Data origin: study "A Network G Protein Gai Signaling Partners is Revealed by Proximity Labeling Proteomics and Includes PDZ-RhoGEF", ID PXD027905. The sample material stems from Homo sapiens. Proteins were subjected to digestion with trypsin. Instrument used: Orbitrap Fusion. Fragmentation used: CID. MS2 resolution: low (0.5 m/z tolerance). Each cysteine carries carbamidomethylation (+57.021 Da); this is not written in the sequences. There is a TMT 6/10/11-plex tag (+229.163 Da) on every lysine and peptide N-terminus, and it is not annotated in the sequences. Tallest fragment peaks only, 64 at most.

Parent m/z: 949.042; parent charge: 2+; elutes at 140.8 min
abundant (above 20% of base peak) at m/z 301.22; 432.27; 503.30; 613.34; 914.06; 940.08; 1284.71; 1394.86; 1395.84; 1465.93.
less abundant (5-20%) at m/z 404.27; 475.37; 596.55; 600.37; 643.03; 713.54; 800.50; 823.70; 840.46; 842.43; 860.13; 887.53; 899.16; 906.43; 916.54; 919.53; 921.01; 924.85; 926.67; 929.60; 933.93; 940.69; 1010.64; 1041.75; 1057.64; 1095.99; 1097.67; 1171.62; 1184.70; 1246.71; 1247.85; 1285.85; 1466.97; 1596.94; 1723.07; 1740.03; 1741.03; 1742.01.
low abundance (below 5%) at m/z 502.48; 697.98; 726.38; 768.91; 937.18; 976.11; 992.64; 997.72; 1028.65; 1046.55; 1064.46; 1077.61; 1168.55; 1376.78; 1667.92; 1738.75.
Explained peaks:
613.34: y(5)+
726.38: y(6)+ +L
840.46: y(7)+ +N
1010.64: y(9)+ +GI
1097.67: y(10)+ +S
1184.70: y(11)+ +S
1394.86: y(13)+ +PL
697.98: y(13)++
1465.93: y(14)+ +A
1596.94: y(15)+ +M
301.22: b(1)+ +A
432.27: b(2)+ +M
503.30: b(3)+ +A
600.37: b(4)+ +P
713.54: b(5)+ +L
800.50: b(6)+ +S
887.53: b(7)+ +S
1057.64: b(9)+ +GI
1171.62: b(10)+ +N
1284.71: b(11)+ +L
1723.07: b(15)+
992.64: y(9)-H2O+
1376.78: y(13)-H2O+
926.67: b(8)-H2O+
404.27: a(2)+
475.37: a(3)+
916.54: a(8)+
940.08: prec-H2O++
1285.85: b(11)+ iso1
1395.84: y(13)+ iso1
Peptide: AMAPLSSGINLPLLDR [very strong, 99%]
Monoisotopic mass: 1896.0706 Da | Explained intensity: 70% | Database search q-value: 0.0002 | Protein's organism: Homo sapiens | Order not shown by the fragments: G8-I9, P12-D15